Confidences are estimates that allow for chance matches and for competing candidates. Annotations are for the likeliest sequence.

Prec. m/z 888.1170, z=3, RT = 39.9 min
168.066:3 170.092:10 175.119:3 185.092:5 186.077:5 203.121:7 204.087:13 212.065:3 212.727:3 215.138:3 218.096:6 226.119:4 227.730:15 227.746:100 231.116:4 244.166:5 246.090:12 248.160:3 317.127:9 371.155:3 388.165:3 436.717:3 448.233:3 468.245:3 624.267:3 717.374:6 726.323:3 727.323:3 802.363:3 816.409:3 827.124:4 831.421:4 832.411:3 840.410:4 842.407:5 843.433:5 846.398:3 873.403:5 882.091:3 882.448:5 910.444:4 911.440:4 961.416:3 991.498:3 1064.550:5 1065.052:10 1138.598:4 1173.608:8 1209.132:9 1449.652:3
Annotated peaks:
218.096: a(2)
246.090: b(2)
248.160: y(2)
317.127: b(3)
371.155: PSGE internal
388.165: b(4)
717.374: y(7)
816.409: b(15) 2+
831.421: y(8)
873.403: b(9)-H2O
882.448: precursor-NH3 3+
1173.608: y(22) 2+
1209.132: y(23) 2+
Proposed peptides: {"NMAASTTITVHYLDLSLNPSGEVTK": 0.90}
Modified residues: none
Elemental formula: C115H188N30O40S
Calculated monoisotopic mass: 2661.3320 Da
Bonds covered: 7 of 24
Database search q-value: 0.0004
Stretches of unproven order: N1-M2, S5-L15, S16-L17, P19-V23, T24-K25

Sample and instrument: Proteolysis was carried out with trypsin. Fragmentation mode: HCD.